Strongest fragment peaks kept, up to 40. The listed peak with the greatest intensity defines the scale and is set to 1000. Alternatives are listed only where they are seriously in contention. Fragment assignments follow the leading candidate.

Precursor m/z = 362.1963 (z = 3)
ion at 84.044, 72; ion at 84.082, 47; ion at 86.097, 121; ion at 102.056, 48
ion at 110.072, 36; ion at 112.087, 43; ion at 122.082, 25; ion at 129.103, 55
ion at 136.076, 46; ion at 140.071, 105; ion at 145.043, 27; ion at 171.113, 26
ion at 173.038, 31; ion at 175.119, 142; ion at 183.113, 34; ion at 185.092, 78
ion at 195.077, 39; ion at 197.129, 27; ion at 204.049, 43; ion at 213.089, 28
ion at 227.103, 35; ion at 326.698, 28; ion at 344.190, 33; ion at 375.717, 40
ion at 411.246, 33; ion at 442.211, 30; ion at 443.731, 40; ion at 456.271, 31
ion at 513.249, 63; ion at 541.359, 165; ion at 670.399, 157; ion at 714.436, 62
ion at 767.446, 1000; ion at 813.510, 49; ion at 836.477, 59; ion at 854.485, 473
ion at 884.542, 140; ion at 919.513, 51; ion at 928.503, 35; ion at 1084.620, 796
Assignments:
- y1+ +R, 175.119
- y4+ +LPR, 541.359
- y5+ +E, 670.399
- y6+ +P, 767.446
- y7+ +S, 854.485
- y3-NH3+, 411.246
- y5-H2O++, 326.698
- y6-NH3++, 375.717
- y7-H2O+, 836.477
- b2-H2O+, 213.089
- a1+, 102.056
- internal SP, 185.092
- internal PE, 227.103
- E-H2O immonium, 84.044
- L/I immonium, 86.097
- R-NH3 immonium, 112.087
Proposed sequence: ETSPELPRR (confidence 0.98)
Modifications: none | Formula: C45H77N15O16 | Error: -0.2 ppm | Share of listed intensity explained: 57% | Cleavages seen: 5 of 8 | Protein match: TRAF-type zinc finger domain-containing protein 1 (TRAFD1, O14545) | Position in protein: 413-421

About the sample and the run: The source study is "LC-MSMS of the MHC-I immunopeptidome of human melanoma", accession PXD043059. Biological source: Homo sapiens. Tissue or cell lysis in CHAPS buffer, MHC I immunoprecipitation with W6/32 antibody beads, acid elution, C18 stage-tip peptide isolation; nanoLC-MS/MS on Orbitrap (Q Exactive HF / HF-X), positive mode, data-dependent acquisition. Sample details: extract: MHC class I immunoprecipitated peptides. Proteolytic digestion was not part of the sample preparation.